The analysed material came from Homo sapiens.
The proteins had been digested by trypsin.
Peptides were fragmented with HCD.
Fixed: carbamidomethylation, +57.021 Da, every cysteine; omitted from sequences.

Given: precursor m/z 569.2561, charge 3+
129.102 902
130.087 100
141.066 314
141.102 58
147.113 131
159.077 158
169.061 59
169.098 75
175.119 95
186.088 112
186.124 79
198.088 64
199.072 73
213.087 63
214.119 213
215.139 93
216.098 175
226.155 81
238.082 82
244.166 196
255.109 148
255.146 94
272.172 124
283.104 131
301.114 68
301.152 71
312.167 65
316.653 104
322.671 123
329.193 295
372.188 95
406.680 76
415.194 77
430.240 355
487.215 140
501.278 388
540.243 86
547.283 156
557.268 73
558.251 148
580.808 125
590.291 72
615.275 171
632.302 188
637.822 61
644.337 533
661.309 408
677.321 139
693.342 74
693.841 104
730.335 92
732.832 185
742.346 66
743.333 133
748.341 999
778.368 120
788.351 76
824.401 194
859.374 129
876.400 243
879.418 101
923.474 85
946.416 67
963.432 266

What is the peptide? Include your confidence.
GEKGDAGQSQSCATGPR
Confidence: 99%

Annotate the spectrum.
159.077	a(2)
169.061	b(2)-H2O
175.119	y(1)
186.088	GQ internal
186.124	KG internal
198.088	QS-H2O internal
216.098	QS internal
255.146	y(2)-NH3
272.172	y(2)
301.114	GDAG internal
301.152	KGD internal
312.167	y(3)-NH3
329.193	y(3)
372.188	b(4)
406.680	b(9)-H2O++
430.240	y(4)
487.215	b(5)
501.278	y(5)
540.243	b(6)-H2O
558.251	b(6)
615.275	b(7)
661.309	y(6)
730.335	y(7)-H2O
743.333	b(8)
748.341	y(7)
859.374	y(8)-NH3
876.400	y(8)
963.432	y(9)

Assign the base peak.
The ion y(7) accounts for m/z 748.341: the last 7 residues (SCATGPR), charge 1+.